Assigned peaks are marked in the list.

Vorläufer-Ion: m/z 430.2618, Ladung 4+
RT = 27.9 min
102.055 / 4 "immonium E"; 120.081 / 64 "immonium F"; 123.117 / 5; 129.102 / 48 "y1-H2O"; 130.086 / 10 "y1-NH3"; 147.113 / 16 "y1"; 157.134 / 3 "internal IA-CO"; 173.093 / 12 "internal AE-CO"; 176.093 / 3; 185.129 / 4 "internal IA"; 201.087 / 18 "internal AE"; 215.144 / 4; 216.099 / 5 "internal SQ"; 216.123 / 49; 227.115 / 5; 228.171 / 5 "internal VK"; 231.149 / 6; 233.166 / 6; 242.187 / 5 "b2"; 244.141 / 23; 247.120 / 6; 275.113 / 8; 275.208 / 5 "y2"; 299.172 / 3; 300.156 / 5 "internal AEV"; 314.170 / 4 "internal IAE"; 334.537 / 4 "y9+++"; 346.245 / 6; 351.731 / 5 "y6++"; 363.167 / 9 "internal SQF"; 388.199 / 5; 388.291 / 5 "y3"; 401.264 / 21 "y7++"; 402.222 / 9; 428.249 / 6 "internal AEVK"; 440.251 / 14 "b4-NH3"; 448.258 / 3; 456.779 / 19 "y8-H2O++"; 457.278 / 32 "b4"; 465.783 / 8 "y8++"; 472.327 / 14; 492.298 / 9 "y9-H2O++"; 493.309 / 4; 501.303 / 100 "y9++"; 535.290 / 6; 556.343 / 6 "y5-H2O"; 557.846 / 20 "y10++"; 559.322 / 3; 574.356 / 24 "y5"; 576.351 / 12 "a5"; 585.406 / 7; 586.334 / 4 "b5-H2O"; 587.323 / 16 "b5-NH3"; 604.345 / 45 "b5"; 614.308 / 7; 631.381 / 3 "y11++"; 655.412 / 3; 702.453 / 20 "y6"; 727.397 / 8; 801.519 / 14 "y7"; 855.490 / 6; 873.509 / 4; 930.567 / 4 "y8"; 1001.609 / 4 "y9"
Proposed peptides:
1) KISQFIAEVKGELKK [0.99]
Mods: none
Precursor mass error: +2.5 ppm
Backbone bonds with an ion: 11 of 14
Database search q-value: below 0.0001
From protein: Preprotein translocase, SecE subunit (Amuc_1047, B2UQY8)
Measured neutral mass: 1717.018 Da
Stretches of unproven order: K1-I2, S3-Q4, G11-E12

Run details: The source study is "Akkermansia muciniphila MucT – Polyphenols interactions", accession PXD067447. Sample: Akkermansia muciniphila ATCC BAA-835. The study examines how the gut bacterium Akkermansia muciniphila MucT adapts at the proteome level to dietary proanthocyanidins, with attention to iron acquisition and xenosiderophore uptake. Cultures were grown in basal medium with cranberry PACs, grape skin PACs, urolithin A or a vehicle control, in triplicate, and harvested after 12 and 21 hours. Protease for the digest: trypsin. The instrument in this experiment was Orbitrap Exploris 480; ions were fragmented by HCD.